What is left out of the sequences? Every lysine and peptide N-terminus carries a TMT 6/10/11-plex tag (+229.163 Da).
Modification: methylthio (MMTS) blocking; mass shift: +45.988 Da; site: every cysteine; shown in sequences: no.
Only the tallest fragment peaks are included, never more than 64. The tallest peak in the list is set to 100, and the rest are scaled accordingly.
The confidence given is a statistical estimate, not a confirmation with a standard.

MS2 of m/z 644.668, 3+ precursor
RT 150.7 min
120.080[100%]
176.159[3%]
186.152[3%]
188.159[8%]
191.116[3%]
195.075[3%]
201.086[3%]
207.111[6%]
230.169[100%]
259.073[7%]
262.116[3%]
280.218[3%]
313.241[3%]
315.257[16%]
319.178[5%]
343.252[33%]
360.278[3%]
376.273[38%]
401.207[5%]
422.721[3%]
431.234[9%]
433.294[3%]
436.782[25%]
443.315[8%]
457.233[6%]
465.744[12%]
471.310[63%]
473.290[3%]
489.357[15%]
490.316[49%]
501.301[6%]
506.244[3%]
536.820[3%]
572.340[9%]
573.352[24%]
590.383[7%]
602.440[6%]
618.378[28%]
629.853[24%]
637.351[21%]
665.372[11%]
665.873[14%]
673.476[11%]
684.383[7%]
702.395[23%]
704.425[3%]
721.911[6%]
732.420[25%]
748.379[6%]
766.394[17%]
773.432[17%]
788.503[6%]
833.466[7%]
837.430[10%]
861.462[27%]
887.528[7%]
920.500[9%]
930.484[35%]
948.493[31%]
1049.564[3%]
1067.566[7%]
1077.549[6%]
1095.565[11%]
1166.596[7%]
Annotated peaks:
120.080  imm F
201.086  internal-AE
230.169  tag ion
262.116  internal-FN
315.257  a1
319.178  y3++
343.252  b1
376.273  y1
443.315  a2
471.310  b2
473.290  y2-NH3
490.316  y2
573.352  y3-CH4SO
590.383  a3
618.378  b3
637.351  y3
702.395  y4-CH4SO
704.425  a4
732.420  b4
748.379  y4-H2O
766.394  y4
773.432  y5-CH4SO
833.466  a5
837.430  y5
861.462  b5
920.500  a6
930.484  b6-H2O
948.493  b6
1067.566  a7
1077.549  b7-H2O
1095.565  b7
1166.596  b8
Proposed peptide: IQFNESFAEM[Oxidation]NK
Estimated confidence: confident
Calculated mass: 1930.9864 Da | Matched intensity: 76% | Bond coverage: 11 of 11 | Organism: Rattus norvegicus | Order taken from the database: none

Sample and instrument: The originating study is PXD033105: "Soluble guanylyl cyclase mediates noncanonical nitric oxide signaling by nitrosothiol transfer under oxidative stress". Species listed for the study: Mus musculus and Rattus norvegicus. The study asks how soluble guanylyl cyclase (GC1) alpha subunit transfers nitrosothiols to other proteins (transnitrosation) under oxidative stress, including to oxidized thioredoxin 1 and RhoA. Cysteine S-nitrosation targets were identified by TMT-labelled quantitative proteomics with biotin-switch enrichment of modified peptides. Digestion protease: trypsin. Mass spectrometer used: Q Exactive HF.